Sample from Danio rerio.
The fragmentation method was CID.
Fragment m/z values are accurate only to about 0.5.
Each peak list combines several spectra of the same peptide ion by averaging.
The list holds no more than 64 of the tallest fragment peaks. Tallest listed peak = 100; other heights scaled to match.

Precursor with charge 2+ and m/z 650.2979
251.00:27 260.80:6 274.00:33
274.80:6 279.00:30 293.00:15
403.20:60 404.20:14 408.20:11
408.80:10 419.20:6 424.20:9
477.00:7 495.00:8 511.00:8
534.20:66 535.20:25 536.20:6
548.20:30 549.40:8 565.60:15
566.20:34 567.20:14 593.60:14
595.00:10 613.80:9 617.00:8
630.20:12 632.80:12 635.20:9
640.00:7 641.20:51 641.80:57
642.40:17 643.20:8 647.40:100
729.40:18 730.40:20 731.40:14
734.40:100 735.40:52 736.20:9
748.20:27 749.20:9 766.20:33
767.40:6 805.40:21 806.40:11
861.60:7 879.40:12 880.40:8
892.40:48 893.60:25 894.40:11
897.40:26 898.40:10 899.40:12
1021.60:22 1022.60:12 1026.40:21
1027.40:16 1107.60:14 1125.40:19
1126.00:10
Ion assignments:
274.00 y2 +VR
403.20 y3 +E
534.20 y4 +M
647.40 y5 +L
734.40 y6 +S
805.40 y7 +A
892.40 y8 +S
1021.60 y9 +E
279.00 b2 +DY
408.20 b3 +E
495.00 b4 +S
566.20 b5 +A
766.20 b7 +SL
897.40 b8 +M
1026.40 b9 +E
1125.40 b10 +V
477.00 b4-18
548.20 b5-18
635.20 b6-18
748.20 b7-18
879.40 b8-18
251.00 a2
641.20 p-18^2
404.20 y3+i
535.20 y4+i
567.20 b5+i
735.40 y6+i
749.20 b7-18+i
806.40 y7+i
880.40 b8-18+i
893.60 y8+i
898.40 b8+i
1022.60 y9+i
1027.40 b9+i
Best match: DYESASLMEVR, probability 99%
Modified residues: none; Cleavages seen: 9 of 10